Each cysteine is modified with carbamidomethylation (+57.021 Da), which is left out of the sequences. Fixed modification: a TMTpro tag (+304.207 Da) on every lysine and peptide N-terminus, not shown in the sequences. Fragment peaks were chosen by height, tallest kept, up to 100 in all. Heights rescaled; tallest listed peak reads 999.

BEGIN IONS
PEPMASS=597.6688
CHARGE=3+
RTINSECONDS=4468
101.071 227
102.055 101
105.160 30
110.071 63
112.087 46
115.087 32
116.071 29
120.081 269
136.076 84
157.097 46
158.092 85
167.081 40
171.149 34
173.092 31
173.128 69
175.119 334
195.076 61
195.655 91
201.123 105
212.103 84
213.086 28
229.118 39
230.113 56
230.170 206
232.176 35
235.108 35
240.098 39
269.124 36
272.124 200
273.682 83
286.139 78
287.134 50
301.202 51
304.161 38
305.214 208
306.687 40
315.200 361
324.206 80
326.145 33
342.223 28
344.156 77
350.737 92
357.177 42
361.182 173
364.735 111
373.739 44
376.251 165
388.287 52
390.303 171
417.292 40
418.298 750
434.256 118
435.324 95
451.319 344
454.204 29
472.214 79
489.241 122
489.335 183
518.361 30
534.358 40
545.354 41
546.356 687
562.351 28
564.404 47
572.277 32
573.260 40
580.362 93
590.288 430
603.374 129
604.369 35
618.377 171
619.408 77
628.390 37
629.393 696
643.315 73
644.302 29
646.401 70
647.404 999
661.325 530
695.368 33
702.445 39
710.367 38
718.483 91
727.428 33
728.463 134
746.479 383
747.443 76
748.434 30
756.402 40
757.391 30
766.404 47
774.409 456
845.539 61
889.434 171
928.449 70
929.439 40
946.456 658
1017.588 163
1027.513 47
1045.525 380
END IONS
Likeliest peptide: IQTVVGDLATQGER
Confidence in the match: 99%
Also possible: none found
Modified residues: only the fixed ones
Calculated monoisotopic mass: 1789.9859 Da
Precursor mass error: -0.7 ppm
Bond coverage: 13 of 13
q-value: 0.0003
Measured neutral mass: 1789.985 Da
Identified fragments:
101.07,immonium Q
102.06,immonium E
112.09,immonium R-NH3
157.10,int(VG)
158.09,y1-NH3
173.09,int(AT)
173.13,int(TV-CO)
175.12,y1
201.12,int(TV)
212.10,int(QT-H2O)
229.12,int(DL)
230.11,int(QT)
272.12,int(VGD)
286.14,int(GDL)
287.13,y2-NH3
304.16,y2
305.21,tag ion
344.16,y3-NH3
357.18,int(GDLA)
361.18,y3
390.30,a1
418.30,b1
472.21,y4-NH3
489.24,y4
518.36,a2
546.36,b2
572.28,y5-H2O
573.26,y5-NH3
590.29,y5
619.41,a3
629.39,b3-H2O
643.32,y6-H2O
644.30,y6-NH3
647.40,b3
661.33,y6
728.46,b4-H2O
746.48,b4
756.40,y7-H2O
774.41,y7
845.54,b5
889.43,y8
928.45,y9-H2O
929.44,y9-NH3
946.46,y9
1017.59,b7
1027.51,y10-H2O
1045.53,y10

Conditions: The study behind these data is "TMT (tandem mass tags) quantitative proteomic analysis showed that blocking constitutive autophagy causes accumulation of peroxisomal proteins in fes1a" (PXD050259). The sample material stems from Arabidopsis thaliana. Experimental condition: material: seedlings; medium: MS solid medium. The sample was digested using trypsin. Spectra were recorded on Q Exactive HF using HCD fragmentation.